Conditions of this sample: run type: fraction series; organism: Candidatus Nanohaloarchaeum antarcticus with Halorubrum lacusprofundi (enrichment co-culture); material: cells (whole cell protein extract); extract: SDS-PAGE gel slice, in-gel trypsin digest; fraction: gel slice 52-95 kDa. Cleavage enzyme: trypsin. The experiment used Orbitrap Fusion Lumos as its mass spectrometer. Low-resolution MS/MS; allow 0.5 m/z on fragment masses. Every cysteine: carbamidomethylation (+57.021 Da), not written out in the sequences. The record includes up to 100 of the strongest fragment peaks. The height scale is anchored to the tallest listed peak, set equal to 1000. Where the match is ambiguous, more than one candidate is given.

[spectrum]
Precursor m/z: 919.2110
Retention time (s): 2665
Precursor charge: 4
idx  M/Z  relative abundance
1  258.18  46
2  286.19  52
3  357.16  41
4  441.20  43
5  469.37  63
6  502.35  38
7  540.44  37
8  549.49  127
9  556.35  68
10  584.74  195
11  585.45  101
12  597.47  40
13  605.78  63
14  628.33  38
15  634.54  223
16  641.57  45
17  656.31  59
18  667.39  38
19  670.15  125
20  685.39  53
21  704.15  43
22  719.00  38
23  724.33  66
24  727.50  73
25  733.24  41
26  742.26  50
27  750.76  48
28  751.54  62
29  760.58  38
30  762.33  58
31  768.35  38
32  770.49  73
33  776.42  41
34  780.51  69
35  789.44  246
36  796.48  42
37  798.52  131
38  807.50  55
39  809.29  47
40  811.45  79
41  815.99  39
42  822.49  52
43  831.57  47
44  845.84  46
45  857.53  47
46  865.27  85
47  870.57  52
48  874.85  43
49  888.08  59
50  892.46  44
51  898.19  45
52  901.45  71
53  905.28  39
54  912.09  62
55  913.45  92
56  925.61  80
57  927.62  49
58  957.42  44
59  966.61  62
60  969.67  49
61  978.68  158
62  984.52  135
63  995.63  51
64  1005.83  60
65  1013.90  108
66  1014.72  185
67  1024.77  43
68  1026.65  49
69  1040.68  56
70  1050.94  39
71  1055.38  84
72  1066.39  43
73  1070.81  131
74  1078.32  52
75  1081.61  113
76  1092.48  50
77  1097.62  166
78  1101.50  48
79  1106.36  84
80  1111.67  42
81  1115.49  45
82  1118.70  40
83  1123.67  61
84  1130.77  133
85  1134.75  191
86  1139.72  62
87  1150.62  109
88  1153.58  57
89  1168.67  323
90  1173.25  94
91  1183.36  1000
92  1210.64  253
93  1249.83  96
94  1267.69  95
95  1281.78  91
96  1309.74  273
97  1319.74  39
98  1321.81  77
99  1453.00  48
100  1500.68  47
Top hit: WVTQRVPVDEVPGAIANLIDSFAAERDEGESFR, probability 99%
Monoisotopic mass: 3672.8172 Da | Precursor mass error: -0.6 ppm | Bond coverage: 14 of 32 | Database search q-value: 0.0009
Peaks accounted for: {"b2": 286.19, "y6": 724.33, "b6": 770.49, "y22^3": 789.44, "y24^3 or y15^2": 865.27, "b8": 966.61, "y17^2": 978.68, "b27^3": 984.52, "y8": 995.63, "y18^2": 1013.90, "y19^2": 1070.81, "b9": 1081.61, "y20^2": 1106.36, "y21^2": 1134.75, "y22^2": 1183.36, "b10": 1210.64, "a11": 1281.78, "b11": 1309.74, "y13": 1500.68}